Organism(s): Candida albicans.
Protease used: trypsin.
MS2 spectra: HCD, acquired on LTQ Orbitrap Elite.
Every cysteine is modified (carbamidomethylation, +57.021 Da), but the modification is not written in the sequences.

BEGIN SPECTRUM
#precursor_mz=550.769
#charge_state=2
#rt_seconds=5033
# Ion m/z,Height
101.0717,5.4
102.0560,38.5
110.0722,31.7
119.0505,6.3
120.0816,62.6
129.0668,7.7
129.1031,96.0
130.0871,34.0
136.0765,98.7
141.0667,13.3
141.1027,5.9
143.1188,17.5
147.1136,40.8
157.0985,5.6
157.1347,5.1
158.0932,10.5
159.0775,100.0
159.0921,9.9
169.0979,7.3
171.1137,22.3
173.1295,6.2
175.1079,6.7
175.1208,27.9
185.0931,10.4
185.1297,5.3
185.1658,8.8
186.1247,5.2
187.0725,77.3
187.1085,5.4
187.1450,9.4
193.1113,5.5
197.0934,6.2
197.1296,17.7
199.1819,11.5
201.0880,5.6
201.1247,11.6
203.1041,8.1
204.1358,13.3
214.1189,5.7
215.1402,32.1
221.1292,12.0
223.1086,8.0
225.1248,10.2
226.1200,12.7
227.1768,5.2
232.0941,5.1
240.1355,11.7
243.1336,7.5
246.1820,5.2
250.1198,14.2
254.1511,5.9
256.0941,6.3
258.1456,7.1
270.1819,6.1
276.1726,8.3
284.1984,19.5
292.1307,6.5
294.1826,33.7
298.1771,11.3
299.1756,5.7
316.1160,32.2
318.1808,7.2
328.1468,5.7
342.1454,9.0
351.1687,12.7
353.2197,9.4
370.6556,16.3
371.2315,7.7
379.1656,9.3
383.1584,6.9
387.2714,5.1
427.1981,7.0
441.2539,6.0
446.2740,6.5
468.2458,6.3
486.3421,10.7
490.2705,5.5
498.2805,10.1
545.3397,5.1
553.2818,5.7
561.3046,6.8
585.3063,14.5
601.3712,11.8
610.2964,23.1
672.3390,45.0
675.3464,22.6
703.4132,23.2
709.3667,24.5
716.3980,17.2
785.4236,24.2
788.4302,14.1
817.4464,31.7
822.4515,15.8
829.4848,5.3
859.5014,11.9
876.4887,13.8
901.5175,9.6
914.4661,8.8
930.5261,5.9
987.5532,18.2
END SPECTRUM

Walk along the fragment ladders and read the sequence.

Precursor at m/z 550.769 and 2+, hence neutral mass 1099.523 Da.

For the y series, read from the C-terminus and start from water plus a proton (19.018):
y1 147.1136: +128.0958 = K
y2 294.1826: +147.0690 = F
y3 441.2539: +147.0713 = F
y5 585.3063: +144.0524 = a gap, perhaps G + S
y6 672.3390: +87.0327 = S
y7 785.4236: +113.0846 = L/I
y8 914.4661: +129.0425 = E
Last y ion to MH+: 186.06 = a gap, perhaps W, or A + D, or E + G

b ions, from the N-terminus, starting at a proton (1.007):
b 187.0725: +186.0652 = a gap, perhaps W, or A + D, or E + G
b 316.1160: +129.0435 = E

These steps get as far as [186.0652 Da]ELS[144.0524 Da]FFK, leaving the gaps open. I and L are not distinguished.

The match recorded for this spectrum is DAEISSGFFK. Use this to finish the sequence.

Gap 186.0652 -> DA (186.064)
Gap 144.0524 -> SG (144.053)
The whole peptide comes to 1099.519 Da, against 1099.523 measured.

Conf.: confident, 99%
Identified fragments: [(159.08, "a2"), (129.10, "y1-H2O"), (187.07, "b2"), (120.08, "imm F"), (672.34, "y6"), (147.11, "y1"), (102.06, "imm E"), (130.09, "y1-NH3"), (294.18, "y2"), (316.12, "b3"), (785.42, "y7"), (585.31, "y5"), (379.17, "int SSGF"), (914.47, "y8"), (276.17, "y2-H2O"), (292.13, "int SGF"), (441.25, "y3"), (232.09, "int SSG")]
Further peaks fit a co-eluting peptide: LGLTDDVIVR [z=2] - b2 171.11, y1 175.12, b3 284.20, y3 387.27, y4 486.34, y5 601.37, y6 716.40, y7 817.45, y8 930.53, y9 987.55